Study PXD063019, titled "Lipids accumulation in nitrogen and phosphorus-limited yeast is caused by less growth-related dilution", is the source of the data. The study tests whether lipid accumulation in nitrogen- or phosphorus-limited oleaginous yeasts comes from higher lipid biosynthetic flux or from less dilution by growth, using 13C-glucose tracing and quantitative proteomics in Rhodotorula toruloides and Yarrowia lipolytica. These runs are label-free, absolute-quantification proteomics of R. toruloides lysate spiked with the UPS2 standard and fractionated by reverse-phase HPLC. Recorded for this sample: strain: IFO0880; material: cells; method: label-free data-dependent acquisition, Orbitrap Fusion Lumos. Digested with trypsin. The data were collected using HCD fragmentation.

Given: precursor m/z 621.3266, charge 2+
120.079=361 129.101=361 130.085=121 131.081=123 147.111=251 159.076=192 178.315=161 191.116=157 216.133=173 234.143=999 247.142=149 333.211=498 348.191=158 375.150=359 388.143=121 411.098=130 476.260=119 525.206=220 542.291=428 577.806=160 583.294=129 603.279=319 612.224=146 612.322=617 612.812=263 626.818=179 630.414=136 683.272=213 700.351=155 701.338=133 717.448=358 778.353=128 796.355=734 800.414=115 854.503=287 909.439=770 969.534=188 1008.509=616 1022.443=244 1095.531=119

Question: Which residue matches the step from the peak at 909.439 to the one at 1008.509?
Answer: Observed 99.070, residue mass 99.068, matched to valine (V).

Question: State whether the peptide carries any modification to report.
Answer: No reportable modification.

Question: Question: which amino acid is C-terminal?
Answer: K (lysine).

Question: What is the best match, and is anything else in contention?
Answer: SANDHSALIVSK [99%]

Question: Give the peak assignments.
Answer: 234.14 -> y2 | 909.44 -> b9 | 796.36 -> b8 | 612.32 -> precursor-H2O++ | 1008.51 -> b10 | 333.21 -> y3 | 542.29 -> y10++ | 129.10 -> y1-H2O | 717.45 -> y7 | 854.50 -> y8 | 612.81 -> precursor-NH3++ | 147.11 -> y1 | 525.21 -> b5 | 683.27 -> b7 | 159.08 -> b2 | 969.53 -> y9 | 216.13 -> y2-H2O | 577.81 -> y11++ | 630.41 -> y6 | 778.35 -> b8-H2O | 131.08 -> a2 | 130.09 -> y1-NH3 | 388.14 -> b4 | 476.26 -> y9-H2O++ | 1095.53 -> b11

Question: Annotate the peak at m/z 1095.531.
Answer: m/z 1095.531: b11, the first 11 residues (SANDHSALIVS), charge 1+.

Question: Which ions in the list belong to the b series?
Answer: b2, b4, b5, b7, b8, b9, b10 and b11.

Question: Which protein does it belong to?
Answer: Importin 11 (Rt10032_c01g0211, A0A511K9Q6, Rhodotorula toruloides), residues 791 to 802; the same sequence is also encoded elsewhere (other genes: 3).